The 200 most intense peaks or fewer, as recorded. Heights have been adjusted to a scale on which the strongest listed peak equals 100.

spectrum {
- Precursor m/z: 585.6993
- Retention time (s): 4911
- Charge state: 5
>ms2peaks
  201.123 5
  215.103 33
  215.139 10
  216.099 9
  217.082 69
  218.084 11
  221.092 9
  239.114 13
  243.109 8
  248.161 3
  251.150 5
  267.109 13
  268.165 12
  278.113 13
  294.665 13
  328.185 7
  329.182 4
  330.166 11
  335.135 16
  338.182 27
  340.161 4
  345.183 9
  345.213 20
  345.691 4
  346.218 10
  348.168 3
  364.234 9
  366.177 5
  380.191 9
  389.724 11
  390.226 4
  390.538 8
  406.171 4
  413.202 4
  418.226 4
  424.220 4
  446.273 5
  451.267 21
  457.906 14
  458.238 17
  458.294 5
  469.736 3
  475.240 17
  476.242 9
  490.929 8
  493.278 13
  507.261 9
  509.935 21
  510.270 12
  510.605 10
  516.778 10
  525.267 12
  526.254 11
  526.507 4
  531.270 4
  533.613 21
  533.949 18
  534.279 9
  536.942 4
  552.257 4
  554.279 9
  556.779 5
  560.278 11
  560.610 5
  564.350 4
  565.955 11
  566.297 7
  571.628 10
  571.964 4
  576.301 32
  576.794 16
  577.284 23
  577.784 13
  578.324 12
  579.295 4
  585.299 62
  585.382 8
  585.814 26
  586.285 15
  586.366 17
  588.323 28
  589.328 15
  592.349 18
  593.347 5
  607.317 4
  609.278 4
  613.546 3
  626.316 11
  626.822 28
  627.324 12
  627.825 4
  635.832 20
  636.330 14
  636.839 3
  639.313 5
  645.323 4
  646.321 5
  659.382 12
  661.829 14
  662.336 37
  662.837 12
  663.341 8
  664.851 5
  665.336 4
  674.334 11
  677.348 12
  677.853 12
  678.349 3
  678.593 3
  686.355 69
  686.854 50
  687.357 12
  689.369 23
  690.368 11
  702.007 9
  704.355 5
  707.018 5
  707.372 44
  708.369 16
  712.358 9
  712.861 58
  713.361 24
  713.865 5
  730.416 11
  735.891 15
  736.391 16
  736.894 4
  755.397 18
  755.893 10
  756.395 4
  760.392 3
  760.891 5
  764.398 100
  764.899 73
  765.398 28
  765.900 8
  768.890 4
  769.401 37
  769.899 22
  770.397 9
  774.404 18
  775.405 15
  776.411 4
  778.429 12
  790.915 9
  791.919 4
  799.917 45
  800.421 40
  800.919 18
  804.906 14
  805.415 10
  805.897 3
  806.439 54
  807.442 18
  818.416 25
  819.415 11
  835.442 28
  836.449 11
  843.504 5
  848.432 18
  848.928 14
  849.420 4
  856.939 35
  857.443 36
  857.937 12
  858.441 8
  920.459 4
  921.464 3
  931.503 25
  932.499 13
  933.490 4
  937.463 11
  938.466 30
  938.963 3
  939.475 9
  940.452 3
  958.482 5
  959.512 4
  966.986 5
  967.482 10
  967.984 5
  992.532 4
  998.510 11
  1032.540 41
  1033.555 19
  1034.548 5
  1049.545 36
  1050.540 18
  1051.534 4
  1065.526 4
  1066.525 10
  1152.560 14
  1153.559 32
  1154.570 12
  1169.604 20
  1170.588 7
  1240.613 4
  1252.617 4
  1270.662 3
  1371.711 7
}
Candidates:
1) DVLLHEVWGYNAGVTTHTLETHIYR, 99%
Mods: none; Elemental formula: C133H198N36O39; Share of listed intensity explained: 61%; From protein: Two component transcriptional regulator, winged helix family (Pden_2374, A1B4M0); Precursor neutral mass: 2923.460 Da
Ion assignments:
201.12	int VT
215.10	b_2+
215.14	int TL
221.09	int GY
239.11	int TH
243.11	int NAG
251.15	int LH
267.11	int HE
278.11	int YN
294.67	y_4++
328.19	b_3+
329.18	int AGVT
335.14	int GYN
338.18	y_2+
340.16	int TTH
345.18	y_5++
348.17	int HEV-H2O
364.23	int LLH
366.18	int HEV
380.19	int LHE
390.54	y_9+++
406.17	int GYNA
424.22	y_10+++
451.27	y_3+
457.91	y_11+++
458.24	y_11+++ iso1
490.93	y_12+++
493.28	int LLHE
509.94	y_13+++
510.27	y_13+++ iso1
510.61	y_13+++ iso2
516.78	y_8++
525.27	b_9++
533.61	y_14+++
533.95	y_14+++ iso1
534.28	y_14+++ iso2
552.26	int HEVW
571.63	y_15+++
571.96	y_15+++ iso1
576.30	y_9-H2O++
576.79	y_9-NH3++
578.32	b_5+
588.32	y_4+
589.33	y_4+ iso1
626.82	y_10-H2O++
627.32	y_10-H2O++ iso1
627.83	y_10-H2O++ iso2
635.83	y_10++
636.33	y_10++ iso1
665.34	b_18+++
677.35	y_11-H2O++
677.85	y_11-H2O++ iso1
678.35	y_11-H2O++ iso2
686.36	y_11++
686.85	y_11++ iso1
687.36	y_11++ iso2
689.37	y_5+
690.37	y_5+ iso1
707.02	y_18+++
707.37	b_6+
708.37	b_6+ iso1
735.89	y_12++
736.39	y_12++ iso1
736.89	y_12++ iso2
755.40	y_13-H2O++
755.89	y_13-H2O++ iso1
756.40	y_13-H2O++ iso2
764.40	y_13++
764.90	y_13++ iso1
765.40	y_13++ iso2
765.90	y_13++ iso3
768.89	b_14-NH3++
790.92	y_14-H2O++
799.92	y_14++
800.42	y_14++ iso1
800.92	y_14++ iso2
806.44	b_7+
807.44	b_7+ iso1
818.42	y_6+
819.42	y_6+ iso1
848.43	y_15-NH3++
848.93	y_15-NH3++ iso1
856.94	y_15++
857.44	y_15++ iso1
857.94	y_15++ iso2
858.44	y_15++ iso3
931.50	y_7+
932.50	y_7+ iso1
938.47	y_16++
938.96	y_16++ iso1
958.48	y_17-NH3++
966.99	y_17++
967.48	y_17++ iso1
967.98	y_17++ iso2
992.53	b_8+
1032.54	y_8+
1049.55	b_9+
1050.54	b_9+ iso1
1152.56	y_9-NH3+
1169.60	y_9+
1270.66	y_10+
1371.71	y_11+
Likely interfering peptide: SELTAVSQYWLHYR (3+), giving b_2+ 217.08, b_3+ 330.17, y_3+ 475.24, y_5+ 774.40, y_6+ 937.46, y_7+ 1065.53

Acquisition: The sample derives from Paracoccus denitrificans SD1. Recorded for this sample: material: cells. Protease: trypsin. Spectra from Orbitrap Exploris 480, fragmentation method HCD.